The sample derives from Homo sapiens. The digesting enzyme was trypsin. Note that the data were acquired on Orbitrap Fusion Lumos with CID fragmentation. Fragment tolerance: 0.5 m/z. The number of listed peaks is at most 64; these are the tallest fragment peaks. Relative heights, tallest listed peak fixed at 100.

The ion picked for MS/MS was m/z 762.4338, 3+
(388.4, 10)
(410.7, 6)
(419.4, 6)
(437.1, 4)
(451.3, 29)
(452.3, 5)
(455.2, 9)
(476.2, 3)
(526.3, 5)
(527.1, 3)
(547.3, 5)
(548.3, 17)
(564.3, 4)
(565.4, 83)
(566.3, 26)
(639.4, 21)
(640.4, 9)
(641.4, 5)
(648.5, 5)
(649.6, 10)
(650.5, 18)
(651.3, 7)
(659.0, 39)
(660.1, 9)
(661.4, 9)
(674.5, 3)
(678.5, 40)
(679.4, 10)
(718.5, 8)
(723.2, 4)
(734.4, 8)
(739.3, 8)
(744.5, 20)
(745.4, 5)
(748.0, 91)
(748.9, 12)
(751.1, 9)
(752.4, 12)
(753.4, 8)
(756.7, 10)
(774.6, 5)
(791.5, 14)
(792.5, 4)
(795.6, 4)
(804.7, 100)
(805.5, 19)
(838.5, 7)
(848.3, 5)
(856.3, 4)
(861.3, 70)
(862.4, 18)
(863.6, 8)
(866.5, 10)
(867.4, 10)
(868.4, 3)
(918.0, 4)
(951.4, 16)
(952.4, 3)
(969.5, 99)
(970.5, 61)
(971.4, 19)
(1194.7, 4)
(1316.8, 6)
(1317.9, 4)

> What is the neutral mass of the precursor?
Result 2284.280 Da; calc: (m/z − 1.00728) × 3.

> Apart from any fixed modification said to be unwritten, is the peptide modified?
Yes, it bears a TMTpro tag on the N-terminus, methylthio (MMTS) blocking on C1 and a TMTpro tag on K15.

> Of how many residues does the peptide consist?
Its length is 15 residues.

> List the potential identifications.
1. [+304.2071]-C[+45.9877]TLTSIPQTQALLNK[+304.2071] - very strong

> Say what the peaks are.
y1 (451.3), y1 13C (452.3), y2-H2O (547.3), y2-NH3 (548.3), y2 (565.4), y2 13C (566.3), b9-H2O²⁺ (639.4), b9²⁺ (648.5), y9²⁺ (659.0), y3-NH3 (661.4), y3 (678.5), y3 13C (679.4), b11²⁺ (748.0), precursor-H2O³⁺ (756.7), y4-NH3 (774.6), y4 (791.5), y4 13C (792.5), b12-H2O²⁺ (795.6), b12²⁺ (804.7), b5-H2O (838.5), b5 (856.3), b13²⁺ (861.3), y13²⁺ (866.5), b14²⁺ (918.0), b6-H2O (951.4), b6-H2O 13C (952.4), b6 (969.5), b6 13C (970.5), b8 (1194.7), y9 (1316.8), y9 13C (1317.9)

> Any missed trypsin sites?
Missed sites: 0.

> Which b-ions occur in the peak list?
b5, b6, b8, b9, b11, b12, b13 and b14.

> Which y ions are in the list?
y1, y2, y3, y4, y9 and y13.

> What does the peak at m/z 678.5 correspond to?
The ion at m/z 678.5 is y3, corresponding to the last 3 residues (LNK), charge 1+.